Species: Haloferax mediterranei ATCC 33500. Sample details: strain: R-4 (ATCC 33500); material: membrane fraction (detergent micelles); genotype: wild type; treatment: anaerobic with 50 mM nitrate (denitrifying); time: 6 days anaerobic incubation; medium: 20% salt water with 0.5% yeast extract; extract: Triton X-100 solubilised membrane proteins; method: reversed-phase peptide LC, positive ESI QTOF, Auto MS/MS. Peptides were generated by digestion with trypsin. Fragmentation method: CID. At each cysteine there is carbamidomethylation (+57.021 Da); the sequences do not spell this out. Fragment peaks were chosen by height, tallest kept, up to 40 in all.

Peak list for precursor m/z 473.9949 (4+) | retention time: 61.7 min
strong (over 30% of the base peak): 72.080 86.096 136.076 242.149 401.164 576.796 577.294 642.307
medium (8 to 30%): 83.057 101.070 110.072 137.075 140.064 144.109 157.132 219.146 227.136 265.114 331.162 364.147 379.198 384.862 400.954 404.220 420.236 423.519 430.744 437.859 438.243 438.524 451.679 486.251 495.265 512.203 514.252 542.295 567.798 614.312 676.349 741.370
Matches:
* IQIGDDVYEAIHTPGHK (very likely)
Modifications: none | Molecular formula: C84H129N23O27 | Explained intensity: 68% | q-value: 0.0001 | From protein: Flavoprotein (gloB, I3R8M2) | Species: Haloferax mediterranei
Annotated peaks: 72.08 imm. V, 86.10 imm. L/I, 101.07 imm. Q, 110.07 imm. H, 136.08 imm. Y, 242.15 b2, 364.15 internal YEA, 384.86 y10+++, 401.16 internal IGDD, 420.24 y4-H2O, 430.74 y8++, 438.24 y4, 486.25 y9-H2O++, 495.27 y9++, 567.80 y10-H2O++, 576.80 y10++, 614.31 a6, 642.31 b6, 676.35 y6, 741.37 b7